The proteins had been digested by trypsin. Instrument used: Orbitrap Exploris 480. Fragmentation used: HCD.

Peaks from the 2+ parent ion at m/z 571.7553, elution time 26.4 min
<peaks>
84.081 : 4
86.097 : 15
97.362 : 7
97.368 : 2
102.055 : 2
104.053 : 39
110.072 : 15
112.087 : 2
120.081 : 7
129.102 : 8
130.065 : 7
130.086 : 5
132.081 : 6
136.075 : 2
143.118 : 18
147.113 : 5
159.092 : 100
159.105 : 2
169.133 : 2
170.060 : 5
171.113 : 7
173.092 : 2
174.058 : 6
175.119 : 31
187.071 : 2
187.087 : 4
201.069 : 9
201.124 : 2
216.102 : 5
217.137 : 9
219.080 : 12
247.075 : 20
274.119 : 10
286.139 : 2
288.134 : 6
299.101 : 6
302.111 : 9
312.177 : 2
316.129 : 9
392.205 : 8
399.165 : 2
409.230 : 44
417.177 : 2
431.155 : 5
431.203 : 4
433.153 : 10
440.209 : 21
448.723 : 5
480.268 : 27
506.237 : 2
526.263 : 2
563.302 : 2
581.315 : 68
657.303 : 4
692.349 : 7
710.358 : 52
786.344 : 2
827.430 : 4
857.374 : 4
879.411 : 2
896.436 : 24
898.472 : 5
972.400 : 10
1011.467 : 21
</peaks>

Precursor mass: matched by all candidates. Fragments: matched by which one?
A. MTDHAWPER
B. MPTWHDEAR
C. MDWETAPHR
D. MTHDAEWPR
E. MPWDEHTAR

Option: C; peptide: MDWETAPHR. Totals of matched b and y ions: 3 for A, 3 for B, 12 for C, 3 for D and 3 for E.

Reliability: 0.99
Peak labels:
mz,ion
102.055,imm E
104.053,imm M
110.072,imm H
112.087,imm R-NH3
159.092,imm W
173.092,TA internal
175.119,y1+
219.080,a2+
247.075,b2+
274.119,DW-CO internal
288.134,WE-CO internal
302.111,DW internal
312.177,y2+
316.129,WE internal
392.205,y3-NH3+
399.165,WET-H2O internal
409.230,y3+
417.177,WET internal
431.155,DWE internal
433.153,b3+
440.209,y7-NH3++
448.723,y7++
480.268,y4+
506.237,y8++
563.302,y5-H2O+
581.315,y5+
692.349,y6-H2O+
710.358,y6+
879.411,y7-NH3+
896.436,y7+
1011.467,y8+